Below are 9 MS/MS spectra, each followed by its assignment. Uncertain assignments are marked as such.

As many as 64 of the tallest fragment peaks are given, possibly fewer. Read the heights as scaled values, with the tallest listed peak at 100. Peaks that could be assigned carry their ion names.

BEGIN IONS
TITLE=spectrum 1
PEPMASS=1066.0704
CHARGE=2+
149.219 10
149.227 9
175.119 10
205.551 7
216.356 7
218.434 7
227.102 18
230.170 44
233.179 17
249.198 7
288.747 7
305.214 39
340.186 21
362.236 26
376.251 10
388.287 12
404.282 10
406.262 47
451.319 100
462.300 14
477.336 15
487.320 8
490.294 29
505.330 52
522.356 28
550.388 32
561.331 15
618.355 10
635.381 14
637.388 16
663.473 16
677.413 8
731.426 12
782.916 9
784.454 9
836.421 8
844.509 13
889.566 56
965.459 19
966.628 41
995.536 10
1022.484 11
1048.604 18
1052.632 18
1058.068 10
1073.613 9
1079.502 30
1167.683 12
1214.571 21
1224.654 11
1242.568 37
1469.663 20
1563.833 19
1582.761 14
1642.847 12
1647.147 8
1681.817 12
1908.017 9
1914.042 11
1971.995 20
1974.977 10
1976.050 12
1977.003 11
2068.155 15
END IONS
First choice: not identified

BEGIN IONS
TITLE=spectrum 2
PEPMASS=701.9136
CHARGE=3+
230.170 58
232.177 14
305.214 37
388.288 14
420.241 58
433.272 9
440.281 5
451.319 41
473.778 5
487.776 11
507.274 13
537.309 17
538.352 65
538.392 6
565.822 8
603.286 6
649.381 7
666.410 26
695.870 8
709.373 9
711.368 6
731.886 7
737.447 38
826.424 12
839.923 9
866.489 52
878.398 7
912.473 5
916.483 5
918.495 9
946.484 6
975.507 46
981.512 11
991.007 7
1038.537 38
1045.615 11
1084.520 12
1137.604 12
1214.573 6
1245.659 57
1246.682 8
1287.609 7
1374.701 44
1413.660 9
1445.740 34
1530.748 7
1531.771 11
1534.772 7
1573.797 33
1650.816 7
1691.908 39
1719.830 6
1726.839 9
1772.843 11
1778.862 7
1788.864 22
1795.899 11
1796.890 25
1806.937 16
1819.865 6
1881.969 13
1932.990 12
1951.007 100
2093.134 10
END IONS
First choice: no reliable match

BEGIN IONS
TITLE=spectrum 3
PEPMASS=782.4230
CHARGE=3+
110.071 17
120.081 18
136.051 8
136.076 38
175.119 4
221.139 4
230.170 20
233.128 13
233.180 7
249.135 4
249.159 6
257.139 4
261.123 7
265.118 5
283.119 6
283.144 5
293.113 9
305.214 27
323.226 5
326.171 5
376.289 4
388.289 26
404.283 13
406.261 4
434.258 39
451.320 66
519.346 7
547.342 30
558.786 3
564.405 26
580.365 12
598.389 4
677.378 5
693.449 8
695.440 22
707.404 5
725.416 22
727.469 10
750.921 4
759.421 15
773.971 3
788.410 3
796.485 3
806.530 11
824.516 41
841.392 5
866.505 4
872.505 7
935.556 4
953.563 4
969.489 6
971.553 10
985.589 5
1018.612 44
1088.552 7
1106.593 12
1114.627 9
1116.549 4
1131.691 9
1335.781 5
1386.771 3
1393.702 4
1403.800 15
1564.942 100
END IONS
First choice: unassigned

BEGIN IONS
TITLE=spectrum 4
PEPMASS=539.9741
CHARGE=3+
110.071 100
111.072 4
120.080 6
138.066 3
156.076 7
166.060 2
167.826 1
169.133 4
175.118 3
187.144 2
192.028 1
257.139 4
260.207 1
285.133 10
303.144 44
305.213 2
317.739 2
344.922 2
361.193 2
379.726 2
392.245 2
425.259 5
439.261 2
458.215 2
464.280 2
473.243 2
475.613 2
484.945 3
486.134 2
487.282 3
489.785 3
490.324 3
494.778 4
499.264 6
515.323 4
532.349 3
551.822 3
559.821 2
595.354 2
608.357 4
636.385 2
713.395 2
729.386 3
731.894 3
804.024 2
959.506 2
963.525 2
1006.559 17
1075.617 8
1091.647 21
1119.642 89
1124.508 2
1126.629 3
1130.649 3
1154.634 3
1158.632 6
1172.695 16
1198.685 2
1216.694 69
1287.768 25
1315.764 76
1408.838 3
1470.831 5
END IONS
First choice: no confident match

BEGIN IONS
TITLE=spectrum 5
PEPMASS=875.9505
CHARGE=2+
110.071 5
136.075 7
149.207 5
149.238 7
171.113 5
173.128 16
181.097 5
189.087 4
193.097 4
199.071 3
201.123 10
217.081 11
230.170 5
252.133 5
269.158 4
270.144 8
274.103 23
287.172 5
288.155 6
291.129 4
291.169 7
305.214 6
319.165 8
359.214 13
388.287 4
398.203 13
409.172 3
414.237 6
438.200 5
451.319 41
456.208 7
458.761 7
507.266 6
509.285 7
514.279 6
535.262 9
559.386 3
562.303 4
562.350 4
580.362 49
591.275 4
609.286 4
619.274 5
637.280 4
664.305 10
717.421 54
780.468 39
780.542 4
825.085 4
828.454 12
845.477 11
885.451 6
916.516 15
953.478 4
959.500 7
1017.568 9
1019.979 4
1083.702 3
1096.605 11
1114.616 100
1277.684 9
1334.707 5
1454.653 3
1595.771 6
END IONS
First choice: none found

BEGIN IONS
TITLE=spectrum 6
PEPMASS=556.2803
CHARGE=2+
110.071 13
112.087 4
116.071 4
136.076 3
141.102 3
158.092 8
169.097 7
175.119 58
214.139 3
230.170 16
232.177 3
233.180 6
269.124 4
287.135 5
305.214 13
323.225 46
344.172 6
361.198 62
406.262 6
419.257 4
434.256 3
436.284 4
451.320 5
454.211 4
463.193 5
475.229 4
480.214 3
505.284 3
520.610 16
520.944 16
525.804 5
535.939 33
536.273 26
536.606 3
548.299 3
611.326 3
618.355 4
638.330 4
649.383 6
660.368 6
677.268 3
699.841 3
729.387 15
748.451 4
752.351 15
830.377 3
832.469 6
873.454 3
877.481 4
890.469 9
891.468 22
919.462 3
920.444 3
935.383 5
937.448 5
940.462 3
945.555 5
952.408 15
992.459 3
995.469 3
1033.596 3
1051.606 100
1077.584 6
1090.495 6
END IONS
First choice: no reliable match

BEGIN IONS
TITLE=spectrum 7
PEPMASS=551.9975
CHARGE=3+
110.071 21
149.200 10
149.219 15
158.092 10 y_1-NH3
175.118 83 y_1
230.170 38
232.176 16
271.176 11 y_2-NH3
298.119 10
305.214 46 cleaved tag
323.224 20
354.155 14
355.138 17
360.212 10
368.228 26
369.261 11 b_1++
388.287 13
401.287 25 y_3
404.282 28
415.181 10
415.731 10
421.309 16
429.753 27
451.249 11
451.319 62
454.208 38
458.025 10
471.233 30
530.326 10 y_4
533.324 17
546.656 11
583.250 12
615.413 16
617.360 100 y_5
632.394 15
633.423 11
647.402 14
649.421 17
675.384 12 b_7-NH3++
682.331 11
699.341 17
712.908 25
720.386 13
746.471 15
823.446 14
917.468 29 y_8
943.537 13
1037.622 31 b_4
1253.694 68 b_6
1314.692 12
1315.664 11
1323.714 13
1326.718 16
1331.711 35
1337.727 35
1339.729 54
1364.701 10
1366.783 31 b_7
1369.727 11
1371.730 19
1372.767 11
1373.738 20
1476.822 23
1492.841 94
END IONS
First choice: [TMTpro]-K[TMTpro]GQDSELLR
Reliability: fairly confident, 90%
Bonds covered: 6 of 8; Order not shown by the fragments: G2-D4

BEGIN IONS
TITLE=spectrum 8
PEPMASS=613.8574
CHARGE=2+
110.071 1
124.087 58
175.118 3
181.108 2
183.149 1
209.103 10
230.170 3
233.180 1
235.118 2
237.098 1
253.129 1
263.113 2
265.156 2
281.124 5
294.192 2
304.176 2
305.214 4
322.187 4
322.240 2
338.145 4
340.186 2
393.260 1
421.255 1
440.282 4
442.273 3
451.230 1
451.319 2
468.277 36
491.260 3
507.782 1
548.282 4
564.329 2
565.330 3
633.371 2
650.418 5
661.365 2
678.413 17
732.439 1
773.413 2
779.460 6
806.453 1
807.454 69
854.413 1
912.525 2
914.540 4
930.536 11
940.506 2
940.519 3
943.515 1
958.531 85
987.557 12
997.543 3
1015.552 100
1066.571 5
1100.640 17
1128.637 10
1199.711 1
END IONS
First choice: unknown

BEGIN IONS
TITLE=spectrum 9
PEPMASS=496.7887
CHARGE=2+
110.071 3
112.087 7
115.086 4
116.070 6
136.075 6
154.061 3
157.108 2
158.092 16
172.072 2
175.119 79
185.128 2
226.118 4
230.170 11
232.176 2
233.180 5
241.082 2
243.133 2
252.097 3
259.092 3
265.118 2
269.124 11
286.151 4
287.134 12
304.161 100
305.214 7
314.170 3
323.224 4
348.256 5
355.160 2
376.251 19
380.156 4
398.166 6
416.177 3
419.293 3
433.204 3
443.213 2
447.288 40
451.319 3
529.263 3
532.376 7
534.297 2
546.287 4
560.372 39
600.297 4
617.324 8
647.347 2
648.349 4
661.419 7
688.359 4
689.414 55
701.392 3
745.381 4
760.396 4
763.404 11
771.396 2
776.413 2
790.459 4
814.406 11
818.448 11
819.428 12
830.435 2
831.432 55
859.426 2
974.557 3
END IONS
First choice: no peptide assigned

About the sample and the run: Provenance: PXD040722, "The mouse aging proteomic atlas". Taxonomy: Mus musculus. Digestion of the proteins employed trypsin. Analysis was carried out on Orbitrap Fusion Lumos.